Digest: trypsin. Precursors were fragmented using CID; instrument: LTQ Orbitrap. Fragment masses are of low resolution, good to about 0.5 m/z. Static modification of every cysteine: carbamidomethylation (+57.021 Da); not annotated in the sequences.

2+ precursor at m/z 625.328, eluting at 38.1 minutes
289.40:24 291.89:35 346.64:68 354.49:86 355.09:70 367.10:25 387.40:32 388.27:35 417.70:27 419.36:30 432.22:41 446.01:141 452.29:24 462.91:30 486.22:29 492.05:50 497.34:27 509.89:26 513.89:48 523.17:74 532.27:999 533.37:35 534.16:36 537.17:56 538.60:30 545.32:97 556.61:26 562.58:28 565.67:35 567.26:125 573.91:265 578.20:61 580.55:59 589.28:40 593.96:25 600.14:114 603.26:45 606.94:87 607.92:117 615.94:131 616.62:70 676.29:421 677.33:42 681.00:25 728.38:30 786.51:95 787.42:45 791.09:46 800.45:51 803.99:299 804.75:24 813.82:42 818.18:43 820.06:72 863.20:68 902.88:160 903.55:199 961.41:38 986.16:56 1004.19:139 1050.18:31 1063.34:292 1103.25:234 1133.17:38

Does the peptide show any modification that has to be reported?
Nope.

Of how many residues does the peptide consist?
Its length is 10 residues.

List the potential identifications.
SVCVQPFWVK, probability 0.99

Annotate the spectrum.
b4 = 446.01 | y8++ = 532.27 | b5 = 573.91 | parent-H2O++ = 615.94 | y5 = 676.29 | y5 isotope = 677.33 | y6 = 803.99 | b7 = 818.18 | y7 = 903.55 | b8-H2O = 986.16 | b8 = 1004.19 | y8 = 1063.34 | b9 = 1103.25

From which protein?
Deoxyribose-phosphate aldolase (deoC, A0A2T5IKD9), residues 37 to 46.

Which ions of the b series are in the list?
b4, b5, b7, b8 and b9.